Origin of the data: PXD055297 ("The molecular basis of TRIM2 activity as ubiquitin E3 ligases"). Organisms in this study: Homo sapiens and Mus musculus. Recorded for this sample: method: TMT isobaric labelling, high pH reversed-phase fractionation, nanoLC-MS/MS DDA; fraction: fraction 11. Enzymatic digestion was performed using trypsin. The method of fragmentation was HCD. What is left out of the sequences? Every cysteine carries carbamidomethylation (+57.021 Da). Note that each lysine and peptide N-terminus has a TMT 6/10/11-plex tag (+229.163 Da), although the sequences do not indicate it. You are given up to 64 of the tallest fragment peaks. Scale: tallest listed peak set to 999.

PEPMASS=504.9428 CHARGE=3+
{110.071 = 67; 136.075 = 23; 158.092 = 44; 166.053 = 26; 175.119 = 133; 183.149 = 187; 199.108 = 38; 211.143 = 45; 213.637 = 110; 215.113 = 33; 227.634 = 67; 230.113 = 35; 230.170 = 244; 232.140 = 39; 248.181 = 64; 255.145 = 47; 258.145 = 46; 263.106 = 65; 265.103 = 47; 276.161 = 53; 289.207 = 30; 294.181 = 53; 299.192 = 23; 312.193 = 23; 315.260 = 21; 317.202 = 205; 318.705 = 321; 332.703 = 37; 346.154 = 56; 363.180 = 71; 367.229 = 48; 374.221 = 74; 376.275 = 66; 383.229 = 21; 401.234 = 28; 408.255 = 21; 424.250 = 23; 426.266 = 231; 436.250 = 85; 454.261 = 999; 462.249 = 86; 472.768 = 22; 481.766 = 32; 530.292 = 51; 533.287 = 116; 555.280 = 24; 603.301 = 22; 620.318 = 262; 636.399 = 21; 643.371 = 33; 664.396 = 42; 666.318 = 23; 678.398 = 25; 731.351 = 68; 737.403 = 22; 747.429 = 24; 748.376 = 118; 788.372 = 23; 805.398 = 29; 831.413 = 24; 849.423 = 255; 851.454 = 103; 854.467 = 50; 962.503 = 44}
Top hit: SHPLTQSAVMGR (0.99)
Calculated mass: 1511.8081 Da | Species: Mus musculus | Termini: one end was not made by the enzyme | Order not fixed by the main ion series: none
Peak labels: {"175.119": "y1+", "232.140": "y2+", "363.180": "y3+", "462.249": "y4+", "533.287": "y5+", "620.318": "y6+", "748.376": "y7+", "849.423": "y8+", "962.503": "y9+", "317.202": "b1+", "454.261": "b2+", "227.634": "b2++", "276.161": "b3++", "664.396": "b4+", "332.703": "b4++", "383.229": "b5++", "158.092": "y1-NH3+", "215.113": "y2-NH3+", "346.154": "y3-NH3+", "731.351": "y7-NH3+", "831.413": "y8-H2O+", "436.250": "b2-H2O+", "747.429": "b5-H2O+", "374.221": "b5-H2O++", "289.207": "a1+", "426.266": "a2+", "636.399": "a4+", "183.149": "int(PL-CO)", "211.143": "int(PL)", "230.113": "int(TQ)", "258.145": "int(SAV)", "294.181": "int(PLT-H2O)", "312.193": "int(PLT)", "110.071": "immonium H", "230.170": "tag ion"}